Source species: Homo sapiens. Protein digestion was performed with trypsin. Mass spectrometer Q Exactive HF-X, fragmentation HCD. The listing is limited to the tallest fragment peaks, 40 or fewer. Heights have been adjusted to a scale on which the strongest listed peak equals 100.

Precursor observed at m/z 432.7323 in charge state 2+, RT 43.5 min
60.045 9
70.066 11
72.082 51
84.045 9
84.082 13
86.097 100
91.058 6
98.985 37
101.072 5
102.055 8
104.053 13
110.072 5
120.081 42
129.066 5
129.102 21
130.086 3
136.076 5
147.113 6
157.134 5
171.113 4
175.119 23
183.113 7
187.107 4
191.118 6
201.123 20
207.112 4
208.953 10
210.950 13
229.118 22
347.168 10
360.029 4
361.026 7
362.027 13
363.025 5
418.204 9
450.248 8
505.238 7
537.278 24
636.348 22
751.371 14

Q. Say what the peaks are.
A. y1 at 175.12, y3 at 450.25, y4 at 537.28, y5 at 636.35, y6 at 751.37, b2 at 229.12, a2 at 201.12, internal VS at 187.11, S immonium at 60.05, V immonium at 72.08, Q-NH3 immonium at 84.05, L/I immonium at 86.10, Q immonium at 101.07, F immonium at 120.08

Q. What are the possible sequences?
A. LDVSFQR
Posterior probability: 0.99
Close rivals: -

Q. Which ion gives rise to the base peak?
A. The peak at m/z 86.097 comes from L/I immonium, that is, the immonium ion of leucine or isoleucine.

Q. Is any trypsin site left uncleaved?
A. No missed cleavages.